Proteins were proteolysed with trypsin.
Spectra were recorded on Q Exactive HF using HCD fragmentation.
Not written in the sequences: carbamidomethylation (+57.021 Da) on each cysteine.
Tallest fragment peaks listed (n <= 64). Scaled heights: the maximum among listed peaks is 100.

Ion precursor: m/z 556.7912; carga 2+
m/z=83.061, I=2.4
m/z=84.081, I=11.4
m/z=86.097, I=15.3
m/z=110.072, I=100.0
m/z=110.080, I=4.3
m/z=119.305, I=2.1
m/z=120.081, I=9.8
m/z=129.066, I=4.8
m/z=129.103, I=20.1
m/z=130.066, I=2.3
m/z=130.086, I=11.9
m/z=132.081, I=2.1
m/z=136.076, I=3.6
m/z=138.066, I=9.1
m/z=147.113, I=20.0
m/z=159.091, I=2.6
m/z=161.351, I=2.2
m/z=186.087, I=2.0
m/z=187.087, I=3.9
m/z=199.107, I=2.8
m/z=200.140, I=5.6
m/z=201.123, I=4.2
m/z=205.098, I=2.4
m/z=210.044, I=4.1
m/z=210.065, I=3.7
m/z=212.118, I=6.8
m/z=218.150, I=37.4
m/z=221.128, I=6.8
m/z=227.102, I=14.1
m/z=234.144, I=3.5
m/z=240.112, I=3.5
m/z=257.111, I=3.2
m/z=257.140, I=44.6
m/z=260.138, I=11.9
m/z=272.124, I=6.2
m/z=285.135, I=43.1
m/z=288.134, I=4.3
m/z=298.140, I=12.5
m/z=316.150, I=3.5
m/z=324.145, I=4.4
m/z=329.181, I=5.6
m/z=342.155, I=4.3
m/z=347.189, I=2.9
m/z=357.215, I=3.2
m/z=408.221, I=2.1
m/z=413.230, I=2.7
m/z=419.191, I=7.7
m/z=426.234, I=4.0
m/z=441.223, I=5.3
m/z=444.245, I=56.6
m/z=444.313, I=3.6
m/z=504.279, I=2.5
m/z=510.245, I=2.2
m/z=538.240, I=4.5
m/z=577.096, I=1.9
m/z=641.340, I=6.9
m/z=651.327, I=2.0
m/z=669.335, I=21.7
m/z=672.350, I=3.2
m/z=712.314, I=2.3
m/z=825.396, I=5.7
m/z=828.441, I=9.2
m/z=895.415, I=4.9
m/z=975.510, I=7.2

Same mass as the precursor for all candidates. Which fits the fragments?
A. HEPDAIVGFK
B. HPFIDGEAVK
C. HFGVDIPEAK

Best fit: C
Matches (b and y ions) = 2 for A, 2 for B and 12 for C.

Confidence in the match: very high
Explained peaks:
- 84.081: immonium K-NH3
- 86.097: immonium L/I
- 110.072: immonium H
- 120.081: immonium F
- 129.103: y1-H2O
- 130.086: y1-NH3
- 147.113: y1
- 199.107: internal PE-CO
- 200.140: y2-H2O
- 201.123: y2-NH3
- 205.098: internal FG
- 218.150: y2
- 227.102: internal PE
- 257.140: a2
- 272.124: internal GVD
- 285.135: b2
- 298.140: internal PEA
- 324.145: b3-H2O
- 329.181: y3-H2O
- 342.155: b3
- 347.189: y3
- 413.230: a4
- 419.191: internal FGVD
- 426.234: y4-H2O
- 441.223: b4
- 444.245: y4
- 538.240: b5-H2O
- 641.340: a6
- 651.327: b6-H2O
- 669.335: b6
- 672.350: y6
- 828.441: y8
- 895.415: b8
- 975.510: y9